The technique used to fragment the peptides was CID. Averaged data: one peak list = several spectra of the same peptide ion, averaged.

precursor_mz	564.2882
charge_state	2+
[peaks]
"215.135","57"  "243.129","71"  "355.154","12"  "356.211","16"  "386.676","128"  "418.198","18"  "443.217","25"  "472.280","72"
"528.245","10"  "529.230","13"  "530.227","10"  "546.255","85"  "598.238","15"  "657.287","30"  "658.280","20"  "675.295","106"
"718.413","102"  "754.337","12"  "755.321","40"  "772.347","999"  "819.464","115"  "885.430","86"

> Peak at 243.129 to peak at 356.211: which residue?
The difference is 113.082, which corresponds to leucine or isoleucine (L/I), residue mass 113.084.

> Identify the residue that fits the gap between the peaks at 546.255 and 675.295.
Peak-to-peak difference 129.040; matches glutamate (E), residue mass 129.043.

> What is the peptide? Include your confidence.
ELIPEQQDR
Est. probability: 0.99

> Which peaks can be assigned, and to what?
y3 418.198, y4 546.255, y5 675.295, y6 772.347, y6(2+) 386.676, y7 885.430, y7(2+) 443.217, b2 243.129, b3 356.211, y4-H2O 528.245, y4-NH3 529.230, y5-H2O 657.287, y6-H2O 754.337, y6-NH3 755.321, a2 215.135, int. PEQ 355.154, int. PEQQD 598.238, y5-H2O+i 658.280